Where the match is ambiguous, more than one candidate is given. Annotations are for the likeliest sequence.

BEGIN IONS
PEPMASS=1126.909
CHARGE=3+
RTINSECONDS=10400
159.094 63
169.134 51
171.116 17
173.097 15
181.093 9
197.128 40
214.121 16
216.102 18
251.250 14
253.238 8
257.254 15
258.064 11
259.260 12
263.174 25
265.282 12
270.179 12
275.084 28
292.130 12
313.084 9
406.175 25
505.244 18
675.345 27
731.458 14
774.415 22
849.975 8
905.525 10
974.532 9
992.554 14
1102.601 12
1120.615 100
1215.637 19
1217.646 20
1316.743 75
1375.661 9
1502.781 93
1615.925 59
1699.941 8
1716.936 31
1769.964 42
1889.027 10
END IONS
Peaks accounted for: y2 +C[+57.0215]L (292.130); y3 +N (406.175); y4 +V (505.244); y6 +GL (675.345); y7 +V (774.415); y12 (1215.637); y13 +C[+57.0215] (1375.661); b4 (731.458); b6 +SS (905.525); b7 +S (992.554); b8 +Q (1120.615); b9 +P (1217.646); b10 +V (1316.743); b13 +WLT (1716.936); b15 +AT (1889.027); b7-H2O (974.532); b8-H2O (1102.601); b13-NH3 (1699.941); b14-H2O (1769.964); internal-PV-CO (169.134); internal-PV (197.128); internal-VGL (270.179); imm. W (159.094)
Potential peptides:
1. [+304.2071]-ILAESSSQPVWLTATDC[+57.0215]PTSGVVGLVNC[+57.0215]L (99%)
Modified residues: a TMTpro tag on the N-terminus, carbamidomethylation on C17 and carbamidomethylation on C28
Precursor neutral mass: 3377.705 Da

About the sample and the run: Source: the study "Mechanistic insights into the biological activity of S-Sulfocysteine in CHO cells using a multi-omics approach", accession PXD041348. Source organism: Cricetulus griseus. Sample conditions: run type: fraction series; strain: CHO-K1 GS; material: cells; extract: tryptic peptides, high pH reversed-phase fraction; fraction: fraction 3. Cleaved with trypsin. Spectrometer: timsTOF Pro.